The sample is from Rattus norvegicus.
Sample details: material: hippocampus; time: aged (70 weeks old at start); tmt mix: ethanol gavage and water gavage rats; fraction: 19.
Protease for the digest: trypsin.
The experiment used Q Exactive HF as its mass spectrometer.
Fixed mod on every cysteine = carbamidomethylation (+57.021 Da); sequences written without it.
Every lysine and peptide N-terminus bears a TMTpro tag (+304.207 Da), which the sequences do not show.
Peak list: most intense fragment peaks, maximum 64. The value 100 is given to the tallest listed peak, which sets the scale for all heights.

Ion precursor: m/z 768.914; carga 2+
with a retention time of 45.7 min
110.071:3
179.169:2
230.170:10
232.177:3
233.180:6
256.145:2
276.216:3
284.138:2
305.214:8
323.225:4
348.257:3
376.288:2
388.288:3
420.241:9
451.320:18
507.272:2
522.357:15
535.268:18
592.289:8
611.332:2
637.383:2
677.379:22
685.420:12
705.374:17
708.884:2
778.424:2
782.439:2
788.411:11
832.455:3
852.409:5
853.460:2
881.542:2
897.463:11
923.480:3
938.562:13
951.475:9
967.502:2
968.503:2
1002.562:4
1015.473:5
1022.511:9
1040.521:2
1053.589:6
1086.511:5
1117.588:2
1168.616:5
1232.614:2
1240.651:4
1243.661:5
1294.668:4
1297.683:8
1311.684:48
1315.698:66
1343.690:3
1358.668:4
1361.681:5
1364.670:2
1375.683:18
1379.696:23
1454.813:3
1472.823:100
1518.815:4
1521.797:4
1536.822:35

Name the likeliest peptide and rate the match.
1. DDGIM[+15.9949]YAK (confidence 99%)

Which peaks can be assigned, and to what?
prec (1536.822), a4 (677.379), b2 (535.268), y1 (451.320), b4 (705.374), y2 (522.357), y6-CH4SO (938.562), y3 (685.420), b5-CH4SO (788.411), b1 (420.241), b6-CH4SO (951.475), b7-CH4SO (1022.511), b3 (592.289), tag ion (305.214), y7-CH4SO (1053.589), b5 (852.409), b7 (1086.511), b6 (1015.473), y6 (1002.562), y4 (832.455), y7 (1117.588), a2 (507.272), y5-CH4SO (881.542)

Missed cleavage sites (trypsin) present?
No.

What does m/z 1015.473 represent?
mz=1015.473; ion=b6; description=the first 6 residues (DDGIMY), charge 1+